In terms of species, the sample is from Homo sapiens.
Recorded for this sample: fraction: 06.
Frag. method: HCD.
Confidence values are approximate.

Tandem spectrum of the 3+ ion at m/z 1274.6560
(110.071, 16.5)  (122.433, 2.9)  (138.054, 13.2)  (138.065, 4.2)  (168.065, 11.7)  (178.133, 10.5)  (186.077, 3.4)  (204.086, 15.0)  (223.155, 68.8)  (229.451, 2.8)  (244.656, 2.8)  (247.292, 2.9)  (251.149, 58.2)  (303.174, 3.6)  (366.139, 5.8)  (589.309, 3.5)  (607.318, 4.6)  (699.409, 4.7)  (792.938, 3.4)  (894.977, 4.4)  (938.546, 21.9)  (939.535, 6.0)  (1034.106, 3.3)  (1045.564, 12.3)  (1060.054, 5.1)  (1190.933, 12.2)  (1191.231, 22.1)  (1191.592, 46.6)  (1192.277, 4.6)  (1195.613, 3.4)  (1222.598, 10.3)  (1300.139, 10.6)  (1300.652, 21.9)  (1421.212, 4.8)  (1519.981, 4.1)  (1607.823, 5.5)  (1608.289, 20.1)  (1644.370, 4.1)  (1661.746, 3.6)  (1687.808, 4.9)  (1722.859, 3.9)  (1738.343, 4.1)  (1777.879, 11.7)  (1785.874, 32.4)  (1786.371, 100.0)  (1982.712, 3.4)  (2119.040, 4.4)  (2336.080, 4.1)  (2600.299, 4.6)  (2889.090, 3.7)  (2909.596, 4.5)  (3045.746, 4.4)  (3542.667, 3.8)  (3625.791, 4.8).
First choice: HIPTSAPVYQQPQQQPVAQSYGGYKEPAAPVSIQR as its M+1 isotope [0.20]; or HIPTSAPVYQQPQQQPVAQ[Deamidated]SYGGYKEPAAPVSIQR [0.15]; or HIPTSAPVYQQPQ[Deamidated]QQPVAQSYGGYKEPAAPVSIQR [0.10]; or HIPTSAPVYQQPQQ[Deamidated]QPVAQSYGGYKEPAAPVSIQR [0.05]; or something else [0.50]
Marked peaks under the best match: 1786.37 (y33 2+ isotope), 223.16 (a2), 251.15 (b2), 1785.87 (y33 2+), 1300.65 (y24 2+ isotope), 938.55 (y9), 110.07 (immonium H), 1190.93 (y33 3+), 1300.14 (y24 2+), 1222.60 (b11), 1607.82 (y29 2+), 699.41 (y6), 607.32 (b6), 1722.86 (y16), 303.17 (y2), 589.31 (b6-H2O)